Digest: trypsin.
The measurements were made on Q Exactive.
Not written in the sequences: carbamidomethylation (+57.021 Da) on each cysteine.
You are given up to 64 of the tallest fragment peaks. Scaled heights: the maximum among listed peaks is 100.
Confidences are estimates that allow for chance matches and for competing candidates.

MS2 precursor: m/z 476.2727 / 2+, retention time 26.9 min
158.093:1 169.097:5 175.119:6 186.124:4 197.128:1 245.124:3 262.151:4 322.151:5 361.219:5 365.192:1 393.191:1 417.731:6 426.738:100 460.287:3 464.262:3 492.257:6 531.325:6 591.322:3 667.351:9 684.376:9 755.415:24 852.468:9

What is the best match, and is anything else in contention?
VPAH(ox)AVVSR, probability 90%

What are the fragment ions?
175.119  y1
262.151  y2
361.219  y3
460.287  y4
531.325  y5
684.376  y6
755.415  y7
852.468  y8
426.738  y8 2+
197.128  b2
492.257  b5
591.322  b6
158.093  y1-NH3
245.124  y2-NH3
667.351  y6-NH3
417.731  y8-H2O 2+
464.262  a5
169.097  internal PA
322.151  internal PAH(ox)
393.191  internal PAH(ox)A

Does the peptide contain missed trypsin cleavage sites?
Count: 0.

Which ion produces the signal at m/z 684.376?
m/z 684.376 is due to y6, that is, the last 6 residues (HAVVSR), charge 1+.

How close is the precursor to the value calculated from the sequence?
We calculate m/z 476.2722, so the error is +1.1 ppm.